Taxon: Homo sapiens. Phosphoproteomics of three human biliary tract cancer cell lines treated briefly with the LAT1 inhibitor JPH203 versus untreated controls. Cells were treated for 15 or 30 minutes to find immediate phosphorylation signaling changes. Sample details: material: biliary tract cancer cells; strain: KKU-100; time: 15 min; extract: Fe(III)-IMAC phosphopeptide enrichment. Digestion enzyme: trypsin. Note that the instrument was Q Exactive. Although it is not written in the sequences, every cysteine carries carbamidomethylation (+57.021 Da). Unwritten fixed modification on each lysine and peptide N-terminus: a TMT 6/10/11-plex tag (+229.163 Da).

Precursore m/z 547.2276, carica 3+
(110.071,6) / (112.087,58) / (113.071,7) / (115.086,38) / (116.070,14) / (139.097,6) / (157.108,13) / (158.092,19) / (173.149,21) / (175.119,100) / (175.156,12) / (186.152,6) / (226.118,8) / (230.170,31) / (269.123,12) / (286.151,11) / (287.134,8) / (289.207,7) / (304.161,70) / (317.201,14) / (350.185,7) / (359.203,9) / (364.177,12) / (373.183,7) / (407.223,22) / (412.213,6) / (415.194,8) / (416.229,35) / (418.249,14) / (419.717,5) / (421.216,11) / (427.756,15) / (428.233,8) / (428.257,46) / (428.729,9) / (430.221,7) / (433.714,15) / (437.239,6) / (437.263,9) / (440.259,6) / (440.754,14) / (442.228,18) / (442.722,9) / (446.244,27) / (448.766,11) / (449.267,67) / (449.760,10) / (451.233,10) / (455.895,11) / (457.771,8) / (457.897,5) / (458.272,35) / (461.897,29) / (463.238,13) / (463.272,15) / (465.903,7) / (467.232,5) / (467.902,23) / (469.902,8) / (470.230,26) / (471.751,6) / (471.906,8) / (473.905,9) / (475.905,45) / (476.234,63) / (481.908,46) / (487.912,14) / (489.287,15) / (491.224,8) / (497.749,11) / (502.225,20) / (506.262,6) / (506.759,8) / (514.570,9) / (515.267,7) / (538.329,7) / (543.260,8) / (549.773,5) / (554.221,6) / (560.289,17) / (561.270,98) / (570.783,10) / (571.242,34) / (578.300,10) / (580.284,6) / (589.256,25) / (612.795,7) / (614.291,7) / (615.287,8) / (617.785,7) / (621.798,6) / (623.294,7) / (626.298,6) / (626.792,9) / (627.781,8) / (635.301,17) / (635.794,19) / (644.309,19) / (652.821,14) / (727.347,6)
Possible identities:
* SEDRRS[Phospho]S[Phospho]EER - 99%
Error: +0.4 ppm; Matched intensity: 32%; Backbone bonds with an ion: 6 of 9
Peak annotations: 112.087 [imm R-NH3], 157.108 [y1-H2O+], 158.092 [y1-NH3+], 175.119 [y1+], 230.170 [tag ion], 286.151 [y2-H2O+], 287.134 [y2-NH3+], 289.207 [a1+], 304.161 [y2+], 317.201 [b1+], 350.185 [b4-H2O++], 415.194 [y3-H2O+], 418.249 [a2+], 428.233 [b2-H2O+], 428.729 [b5-NH3++], 437.239 [b5++], 446.244 [b2+], 471.751 [b6-H3PO4++], 502.225 [y4-H3PO4+], 514.570 [parent-H3PO4+++], 543.260 [b3-H2O+], 561.270 [b3+]